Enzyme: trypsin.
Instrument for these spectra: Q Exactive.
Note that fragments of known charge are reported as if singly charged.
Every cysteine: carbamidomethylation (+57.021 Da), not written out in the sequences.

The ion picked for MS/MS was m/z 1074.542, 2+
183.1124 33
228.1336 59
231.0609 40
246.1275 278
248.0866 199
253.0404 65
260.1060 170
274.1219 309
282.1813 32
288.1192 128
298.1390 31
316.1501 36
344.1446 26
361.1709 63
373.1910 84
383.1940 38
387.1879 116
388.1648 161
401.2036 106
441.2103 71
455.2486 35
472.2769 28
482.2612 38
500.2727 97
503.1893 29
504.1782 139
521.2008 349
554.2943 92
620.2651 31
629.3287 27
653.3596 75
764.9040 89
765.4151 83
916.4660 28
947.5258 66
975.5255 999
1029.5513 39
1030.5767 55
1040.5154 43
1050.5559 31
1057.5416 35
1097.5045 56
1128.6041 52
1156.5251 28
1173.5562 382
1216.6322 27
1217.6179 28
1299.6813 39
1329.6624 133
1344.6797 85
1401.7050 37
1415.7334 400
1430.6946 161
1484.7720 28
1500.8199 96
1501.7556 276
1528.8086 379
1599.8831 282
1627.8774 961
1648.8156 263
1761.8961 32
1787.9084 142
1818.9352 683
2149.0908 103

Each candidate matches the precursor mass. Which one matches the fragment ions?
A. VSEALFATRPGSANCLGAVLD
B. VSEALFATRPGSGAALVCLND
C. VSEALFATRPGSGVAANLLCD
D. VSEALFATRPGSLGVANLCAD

Answer: B, VSEALFATRPGSGAALVCLND. Matched b and y ion counts: 12 for A, 21 for B, 11 for C and 11 for D.

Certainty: firm, 99%
Assigned peaks: internal LN (228.13), y2-NH3+ (231.06), internal CL-CO (246.13), y2+ (248.09), internal VC (260.11), internal CL (274.12), internal SEA (288.12), b3-H2O+ (298.14), b3+ (316.15), y3-NH3+ (344.14), y3+ (361.17), internal LVC (373.19), b4+ (387.19), internal CLN (388.16), internal SEAL (401.20), internal PGSGAA (441.21), a5+ (472.28), b5-H2O+ (482.26), b5+ (500.27), y4-H2O+ (503.19), y4-NH3+ (504.18), y4+ (521.20), y5+ (620.27), b6-H2O+ (629.33), b16++ (764.90), a9+ (947.53), b9+ (975.53), y12-NH3+ (1156.53), y12+ (1173.56), b12+ (1216.63), y13+ (1329.66), b14+ (1344.68), b15+ (1415.73), y14+ (1430.69), a16+ (1500.82), y15+ (1501.76), b16+ (1528.81), a17+ (1599.88), b17+ (1627.88), y16+ (1648.82), y17+ (1761.90), b18+ (1787.91)